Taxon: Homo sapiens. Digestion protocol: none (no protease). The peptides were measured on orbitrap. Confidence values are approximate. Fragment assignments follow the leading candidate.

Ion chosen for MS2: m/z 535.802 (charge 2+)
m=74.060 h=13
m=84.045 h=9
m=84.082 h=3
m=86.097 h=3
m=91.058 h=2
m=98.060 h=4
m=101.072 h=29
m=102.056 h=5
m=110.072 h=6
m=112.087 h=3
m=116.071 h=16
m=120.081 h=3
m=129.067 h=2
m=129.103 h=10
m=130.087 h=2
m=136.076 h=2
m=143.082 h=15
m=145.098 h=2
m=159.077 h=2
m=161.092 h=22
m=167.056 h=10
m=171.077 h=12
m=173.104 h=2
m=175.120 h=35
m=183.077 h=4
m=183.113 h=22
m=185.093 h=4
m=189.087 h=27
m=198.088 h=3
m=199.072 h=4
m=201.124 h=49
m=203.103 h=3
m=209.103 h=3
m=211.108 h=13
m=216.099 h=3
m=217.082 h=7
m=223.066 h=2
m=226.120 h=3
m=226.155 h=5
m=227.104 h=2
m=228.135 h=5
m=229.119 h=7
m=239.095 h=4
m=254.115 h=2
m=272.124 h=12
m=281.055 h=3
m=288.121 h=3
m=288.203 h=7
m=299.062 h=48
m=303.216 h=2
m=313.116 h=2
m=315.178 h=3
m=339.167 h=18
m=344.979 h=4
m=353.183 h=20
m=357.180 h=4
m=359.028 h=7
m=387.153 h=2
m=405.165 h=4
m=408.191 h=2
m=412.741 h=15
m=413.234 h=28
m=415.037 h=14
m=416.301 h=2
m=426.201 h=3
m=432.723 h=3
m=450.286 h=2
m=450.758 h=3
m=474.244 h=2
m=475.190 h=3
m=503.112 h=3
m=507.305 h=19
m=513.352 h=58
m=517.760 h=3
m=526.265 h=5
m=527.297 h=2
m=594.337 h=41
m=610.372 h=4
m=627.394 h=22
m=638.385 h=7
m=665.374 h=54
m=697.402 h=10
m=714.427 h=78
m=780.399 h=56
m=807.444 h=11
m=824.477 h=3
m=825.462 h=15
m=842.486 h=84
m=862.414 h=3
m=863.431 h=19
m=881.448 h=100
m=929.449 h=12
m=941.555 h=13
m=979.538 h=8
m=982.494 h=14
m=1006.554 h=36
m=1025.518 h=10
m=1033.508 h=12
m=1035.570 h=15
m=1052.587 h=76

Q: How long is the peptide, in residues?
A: 9 amino acid residues.

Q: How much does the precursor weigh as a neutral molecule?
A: By the relation M = (m/z − 1.00728) × 2, M is 1069.589 Da.

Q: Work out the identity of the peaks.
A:
y1 +R	175.12
y2 +I	288.20
y3 +K	416.30
y4 +P	513.35
y5 +N	627.39
y6 +S	714.43
y7 +Q	842.49
y8 +V	941.56
b2 +EV	229.12
b3 +Q	357.18
y5-17	610.37
y6-17	697.40
y7-18	824.48
y7-17	825.46
y7-18^2	412.74
y7-17^2	413.23
b2-18	211.11
b3-18	339.17
b4-18	426.20
a1	102.06
a2	201.12
immonium E-18	84.05
immonium K-17	84.08
immonium L/I	86.10
immonium Q	101.07
immonium R-17	112.09

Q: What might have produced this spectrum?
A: EVQSNPKIR - 99%
Likely interfering peptide: STTDASGFKR (2+), giving b2 189.09, y2 303.22, b4 405.17, y3 450.29, y4 507.31, y5 594.34, y6 665.37, y7 780.40, y8 881.45, y9 982.49